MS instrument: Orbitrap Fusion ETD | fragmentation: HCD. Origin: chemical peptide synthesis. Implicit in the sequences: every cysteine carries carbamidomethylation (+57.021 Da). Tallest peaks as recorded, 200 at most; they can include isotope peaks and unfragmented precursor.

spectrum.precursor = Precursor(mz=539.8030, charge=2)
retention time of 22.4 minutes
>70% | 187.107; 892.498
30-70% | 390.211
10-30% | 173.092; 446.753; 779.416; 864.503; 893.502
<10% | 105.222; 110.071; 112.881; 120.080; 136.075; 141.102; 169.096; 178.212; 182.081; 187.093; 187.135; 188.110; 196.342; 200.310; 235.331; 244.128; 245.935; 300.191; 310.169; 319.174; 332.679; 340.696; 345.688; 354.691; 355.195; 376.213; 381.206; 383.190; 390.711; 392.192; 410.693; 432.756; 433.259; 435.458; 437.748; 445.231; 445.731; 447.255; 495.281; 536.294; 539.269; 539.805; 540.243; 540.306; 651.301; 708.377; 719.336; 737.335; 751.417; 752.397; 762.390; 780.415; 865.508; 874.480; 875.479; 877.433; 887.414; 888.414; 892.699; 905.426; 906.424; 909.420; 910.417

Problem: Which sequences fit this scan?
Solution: ERLHTAALPA
Match confidence: near certain

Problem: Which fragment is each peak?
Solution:
ion	m/z
y2	187.107
b8	892.498
b7 2+	390.211
a8	864.503
b7	779.416
b8 13C	893.502
internal TA	173.092
b8 2+	446.753
b6 2+	354.691
precursor 2+	539.805
b7 2+ 13C	390.711
y3	300.191
a8 13C	865.508
b8 2+ 13C	447.255
y2 13C	188.110
b7-H2O 2+	381.206
b7 13C	780.415
b6-H2O 2+	345.688
b6	708.377
b6 2+ 13C	355.195
a7	751.417
b8-H2O	874.480
immonium H	110.071
b5 2+	319.174
b9 2+	495.281
y2-H2O	169.096
internal TAA	244.128
b4	536.294
b8-H2O 2+	437.748
b7-NH3	762.390
precursor 2+ 13C	540.306
b8-H2O 13C	875.479
b5-H2O 2+	310.169

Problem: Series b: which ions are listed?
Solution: b4, b5, b6, b7, b8 and b9.

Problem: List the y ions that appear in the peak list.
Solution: y2 and y3.

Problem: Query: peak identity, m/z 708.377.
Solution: What appears at m/z 708.377 is b6, namely the first 6 residues (ERLHTA), charge 1+.